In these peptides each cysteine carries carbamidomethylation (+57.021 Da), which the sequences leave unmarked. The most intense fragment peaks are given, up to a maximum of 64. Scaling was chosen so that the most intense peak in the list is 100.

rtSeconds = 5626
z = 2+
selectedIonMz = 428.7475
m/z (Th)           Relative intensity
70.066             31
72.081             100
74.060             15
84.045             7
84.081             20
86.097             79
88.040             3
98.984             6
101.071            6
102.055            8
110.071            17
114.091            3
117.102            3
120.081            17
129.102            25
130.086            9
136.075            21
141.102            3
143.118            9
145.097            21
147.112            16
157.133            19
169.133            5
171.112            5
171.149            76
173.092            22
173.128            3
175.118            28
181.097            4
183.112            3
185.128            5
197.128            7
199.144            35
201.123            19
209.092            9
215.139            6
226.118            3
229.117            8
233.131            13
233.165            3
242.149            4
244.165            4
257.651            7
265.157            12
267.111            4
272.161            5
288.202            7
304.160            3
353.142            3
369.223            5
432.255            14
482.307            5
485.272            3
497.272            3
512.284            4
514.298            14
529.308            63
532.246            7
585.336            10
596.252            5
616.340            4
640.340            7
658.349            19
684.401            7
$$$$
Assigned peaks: 175.12 y1 +R | 288.20 y2 +I | 432.26 y4 +GS | 529.31 y5 +P | 265.16 y5 2+ | 658.35 y6 +E | 199.14 b2 +VV | 512.28 y5-NH3 | 640.34 y6-H2O | 171.15 a2 | 173.13 int SI-CO | 183.11 int SI-H2O | 201.12 int SI | 229.12 int VE | 70.07 imm. P | 72.08 imm. V | 84.05 imm. E-H2O | 86.10 imm. L/I | 102.06 imm. E
Matches: {"VVEPGSIR": 0.99}
Modifications: none; Elemental formula: C37H65N11O12; Mass error: -1.1 ppm; Source protein: DnaJ homolog subfamily A member 2 (dnaja2b, Q7ZVS0); Position in protein: 305-312; Organism: Danio rerio; Observed mass: 855.480 Da; Residues the ladder does not order: G5-S6

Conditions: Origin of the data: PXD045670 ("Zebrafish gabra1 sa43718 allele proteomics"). Organism(s): Danio rerio. TCA precipitation, PreOmics iST tryptic digestion, C18 nanoLC (180 min gradient), Q Exactive Plus DDA top10 positive mode, label-free spectral counts. The proteins underwent trypsin digestion.